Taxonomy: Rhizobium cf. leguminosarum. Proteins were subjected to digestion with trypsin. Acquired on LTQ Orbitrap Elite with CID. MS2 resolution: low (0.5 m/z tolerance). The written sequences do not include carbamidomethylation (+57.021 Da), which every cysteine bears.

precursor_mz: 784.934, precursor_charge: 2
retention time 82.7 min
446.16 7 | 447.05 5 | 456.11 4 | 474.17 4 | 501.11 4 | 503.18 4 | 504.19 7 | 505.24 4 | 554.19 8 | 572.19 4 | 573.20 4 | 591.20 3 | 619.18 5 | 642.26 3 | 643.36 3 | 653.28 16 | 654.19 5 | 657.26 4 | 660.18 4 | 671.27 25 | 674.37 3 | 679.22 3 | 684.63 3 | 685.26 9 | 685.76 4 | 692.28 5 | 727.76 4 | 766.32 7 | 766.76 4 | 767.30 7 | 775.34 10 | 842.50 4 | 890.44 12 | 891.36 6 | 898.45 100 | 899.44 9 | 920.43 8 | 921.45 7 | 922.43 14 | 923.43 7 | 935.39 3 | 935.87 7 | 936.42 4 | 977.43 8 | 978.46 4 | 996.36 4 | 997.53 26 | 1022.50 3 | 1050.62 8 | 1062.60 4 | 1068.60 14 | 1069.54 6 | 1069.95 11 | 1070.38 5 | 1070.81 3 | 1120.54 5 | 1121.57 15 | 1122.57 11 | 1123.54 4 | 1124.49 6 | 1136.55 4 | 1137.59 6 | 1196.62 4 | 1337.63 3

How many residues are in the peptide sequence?
The peptide has 15 residues.

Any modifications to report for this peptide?
No, none.

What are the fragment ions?
474.17 = y(4), 573.20 = y(5), 898.45 = y(8), 997.53 = y(9), 1068.60 = y(10), 1196.62 = y(11), 501.11 = b(5), 572.19 = b(6), 671.27 = b(7), 996.36 = b(10), 1050.62 = y(10)-H2O, 554.19 = b(6)-H2O, 653.28 = b(7)-H2O, 654.19 = b(7)-H2O M+1, 899.44 = y(8) M+1, 1069.54 = y(10) M+1

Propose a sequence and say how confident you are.
TALSQAVPEVVADLR [very strong]